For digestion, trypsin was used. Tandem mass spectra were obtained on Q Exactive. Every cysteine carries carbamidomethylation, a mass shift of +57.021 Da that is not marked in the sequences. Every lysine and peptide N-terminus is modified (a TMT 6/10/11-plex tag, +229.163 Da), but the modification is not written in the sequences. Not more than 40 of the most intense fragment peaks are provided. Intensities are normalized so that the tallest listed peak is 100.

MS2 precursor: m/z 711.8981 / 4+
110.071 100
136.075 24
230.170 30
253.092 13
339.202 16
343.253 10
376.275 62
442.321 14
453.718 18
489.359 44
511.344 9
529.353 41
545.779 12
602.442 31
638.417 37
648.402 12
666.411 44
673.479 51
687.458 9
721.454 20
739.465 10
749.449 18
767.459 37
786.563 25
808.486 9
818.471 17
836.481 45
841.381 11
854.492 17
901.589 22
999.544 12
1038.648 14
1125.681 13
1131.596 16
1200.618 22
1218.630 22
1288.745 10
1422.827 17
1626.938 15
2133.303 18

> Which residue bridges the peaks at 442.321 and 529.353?
The spacing of 87.032 matches serine (S), whose residue mass is 87.032.

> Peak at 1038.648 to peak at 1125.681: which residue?
The peaks are 87.033 apart, matching serine (S) with residue mass 87.032.

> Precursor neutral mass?
By the relation M = (m/z − 1.00728) × 4, M is 2843.563 Da.

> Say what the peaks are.
- y1 +K, 376.275
- y2 +I, 489.359
- y3 +L, 602.442
- y4 +A, 673.479
- y5 +I, 786.563
- y6 +D, 901.589
- y7 +H, 1038.648
- y8 +S, 1125.681
- y9 +Y, 1288.745
- y12 +PLQ, 1626.938
- b1 +I, 343.253
- b2 +V, 442.321
- b3 +S, 529.353
- b4 +H, 666.411
- b5 +T, 767.459
- b6 +S, 854.492
- b8 +YN, 1131.596
- b9 +S, 1218.630
- b3-18, 511.344
- b4-18, 648.402
- b5-18, 749.449
- b6-18, 836.481
- b7-18, 999.544
- b9-18, 1200.618
- a4, 638.417
- a5, 739.465
- internal HD, 253.092
- internal PLQ, 339.202
- H immonium, 110.071
- Y immonium, 136.075
- intact tag, 230.170

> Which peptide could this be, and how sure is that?
IVSHTSYNSPLQYSHDIALIK
Estimated confidence: very strong